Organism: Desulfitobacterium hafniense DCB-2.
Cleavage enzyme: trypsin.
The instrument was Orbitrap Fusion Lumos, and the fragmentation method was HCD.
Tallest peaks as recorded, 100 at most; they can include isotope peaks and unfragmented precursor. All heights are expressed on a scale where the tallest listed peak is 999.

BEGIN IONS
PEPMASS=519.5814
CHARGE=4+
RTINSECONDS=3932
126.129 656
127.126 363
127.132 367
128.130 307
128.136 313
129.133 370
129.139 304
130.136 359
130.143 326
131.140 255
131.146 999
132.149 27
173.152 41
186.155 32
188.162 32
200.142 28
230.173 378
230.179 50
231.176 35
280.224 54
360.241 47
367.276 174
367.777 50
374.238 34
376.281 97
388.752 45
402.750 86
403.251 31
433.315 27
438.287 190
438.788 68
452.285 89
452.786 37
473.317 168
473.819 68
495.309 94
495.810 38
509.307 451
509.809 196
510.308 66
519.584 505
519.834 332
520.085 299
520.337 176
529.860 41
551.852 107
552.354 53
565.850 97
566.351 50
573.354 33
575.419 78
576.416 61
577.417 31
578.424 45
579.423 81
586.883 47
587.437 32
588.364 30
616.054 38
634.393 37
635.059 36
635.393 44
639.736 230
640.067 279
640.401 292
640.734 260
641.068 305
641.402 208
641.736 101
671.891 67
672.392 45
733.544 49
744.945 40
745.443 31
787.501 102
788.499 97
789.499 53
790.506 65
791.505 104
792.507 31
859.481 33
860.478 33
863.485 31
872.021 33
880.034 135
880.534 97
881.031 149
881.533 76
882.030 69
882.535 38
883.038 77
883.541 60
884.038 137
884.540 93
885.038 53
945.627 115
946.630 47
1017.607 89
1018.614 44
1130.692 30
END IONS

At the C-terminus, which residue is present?
Lysine, i.e. K.

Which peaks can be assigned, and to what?
131.15 tag reporter | 126.13 tag reporter | 519.58 parent(4+) | 509.31 b5(2+) | 230.17 tag ion | 129.13 tag reporter | 127.13 tag reporter | 127.13 tag reporter | 130.14 tag reporter | 519.83 parent(4+) 13C | 130.14 tag reporter | 128.14 tag reporter | 128.13 tag reporter | 129.14 tag reporter | 520.09 parent(4+) 13C2 | 131.14 tag reporter | 509.81 b5(2+) 13C | 520.34 parent(4+) 13C3 | 367.28 y2(2+) | 473.32 y4(2+) | 945.63 y4 | 376.28 y1 | 565.85 b6(2+) | 1017.61 b5 | 452.29 b4(2+) | 402.75 b3(2+) | 473.82 y4(2+) 13C | 671.89 b8(2+) | 510.31 b5(2+) 13C2 | 566.35 b6(2+) 13C | 367.78 y2(2+) 13C | 733.54 y2 | 946.63 y4 13C | 586.88 y6(2+) | 672.39 b8(2+) 13C | 1018.61 b5 13C | 529.86 y5(2+) | 744.95 y9(2+) | 452.79 b4(2+) 13C | 231.18 tag ion 13C | 374.24 b2(2+) | 587.44 b1 | 403.25 b3(2+) 13C | 745.44 y9(2+) 13C | 1130.69 b6 | 132.15 tag reporter 13C

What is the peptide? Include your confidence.
(+229.16)-K(+229.16)C(+57.02)GVNLPDK(+229.16)K(+229.16) 99%

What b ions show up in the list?
b1, b2, b3, b4, b5, b6 and b8.

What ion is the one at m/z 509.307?
m/z 509.307 is due to b5(2+), that is, the first 5 residues (KCGVN), charge 2+.

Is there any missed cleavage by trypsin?
Missed sites: 2, after K1 and K9.

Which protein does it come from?
Large ribosomal subunit protein uL24 (rplX, Q250M1), residues 103 to 112.